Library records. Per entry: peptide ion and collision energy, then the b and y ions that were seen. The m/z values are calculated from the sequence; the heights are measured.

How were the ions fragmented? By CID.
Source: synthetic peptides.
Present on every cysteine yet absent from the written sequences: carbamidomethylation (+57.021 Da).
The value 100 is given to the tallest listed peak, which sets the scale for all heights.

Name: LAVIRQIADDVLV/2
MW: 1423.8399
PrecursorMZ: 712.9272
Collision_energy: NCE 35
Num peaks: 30
231.170 6 y2
284.197 1 b3
330.239 2 y3
341.224 1 b6++
397.281 1 b4
433.285 1 b8++
445.266 1 y4
490.798 2 b9++
548.311 27 b10++
553.382 2 b5
560.293 3 y5
571.332 1 y10++
597.846 100 b11++
620.867 1 y11++
631.330 7 y6
654.388 78 b12++
656.385 1 y12++
681.441 2 b6
744.414 1 y7
794.525 9 b7
865.562 8 b8
872.472 1 y8
980.589 5 b9
1028.573 1 y9
1095.616 9 b10
1141.658 1 y10
1194.684 39 b11
1240.726 1 y11
1307.768 2 b12
1311.763 1 y12

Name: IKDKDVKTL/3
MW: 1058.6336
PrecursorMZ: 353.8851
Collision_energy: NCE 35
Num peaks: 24
132.102 4 y1
179.110 1 b3++
181.126 1 y3++
230.660 1 y4++
233.150 7 y2
242.186 6 b2
243.158 7 b4++
288.174 3 y5++
300.671 18 b5++
352.221 1 y6++
357.213 3 b3
361.245 8 y3
409.735 30 y7++
414.253 24 b7++
460.313 11 y4
464.777 31 b8++
473.782 100 y8++
485.308 5 b4
575.340 6 y5
600.335 3 b5
699.404 1 b6
703.435 1 y6
818.462 1 y7
827.499 1 b7

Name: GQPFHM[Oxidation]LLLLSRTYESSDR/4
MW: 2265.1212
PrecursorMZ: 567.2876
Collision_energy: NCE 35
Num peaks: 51
175.119 1 y1
186.087 12 b2
189.093 1 y3++
232.609 1 y4++
283.140 1 b3
284.137 1 b5++
290.146 1 y2
297.130 1 y5++
338.493 1 y8+++
367.504 1 y9+++
377.178 2 y3
378.662 2 y6++
414.197 3 b7++
429.185 1 y7++
430.208 1 b4
442.893 9 y11+++
464.210 6 y4
470.596 27 b12+++
470.739 27 b8++
480.588 3 y12+++
507.236 7 y8++
527.281 37 b9++
550.752 32 y9++
558.633 20 b14+++
583.823 18 b10++
593.253 5 y5
601.647 6 b15+++
607.294 50 y10++
612.981 3 y15+++
627.339 4 b11++
630.657 3 b16+++
663.836 53 y11++
694.354 100 y17+++
714.303 1 b6
720.378 8 y12++
737.041 4 y18+++
755.914 3 b13++
756.316 7 y6
776.920 1 y13++
827.387 1 b7
837.445 2 b14++
850.438 1 y14++
857.364 1 y7
901.967 1 b15++
918.967 1 y15++
940.471 2 b8
945.483 1 b16++
988.999 1 b17++
992.501 1 y16++
1046.512 1 b18++
1053.555 1 b9

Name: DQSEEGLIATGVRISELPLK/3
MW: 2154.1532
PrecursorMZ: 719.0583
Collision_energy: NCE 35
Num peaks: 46
244.093 7 b2
260.197 1 y2
300.192 1 y5++
331.125 1 b3
357.250 2 y3
400.250 1 y7++
460.167 3 b4
470.334 4 y4
478.300 2 y8++
527.835 2 y9++
556.345 7 y10++
589.210 5 b5
599.376 2 y5
606.869 18 y11++
642.388 22 y12++
646.231 3 b6
686.408 6 y6
698.930 20 y13++
735.383 3 b14++
755.472 6 y14++
759.316 4 b7
783.983 15 y15++
843.421 16 b16++
848.504 31 y16++
872.400 5 b8
899.963 10 b17++
913.025 28 y17++
943.437 2 b9
948.489 10 b18++
955.594 3 y8
956.541 100 y18++
1005.031 4 b19++
1020.570 1 y19++
1044.484 1 b10
1054.662 1 y9
1101.506 1 b11
1111.683 1 y10
1200.574 1 b12
1212.731 1 y11
1283.768 1 y12
1356.675 1 b13
1396.852 1 y13
1469.759 1 b14
1509.936 1 y14
1566.958 1 y15
1685.834 1 b16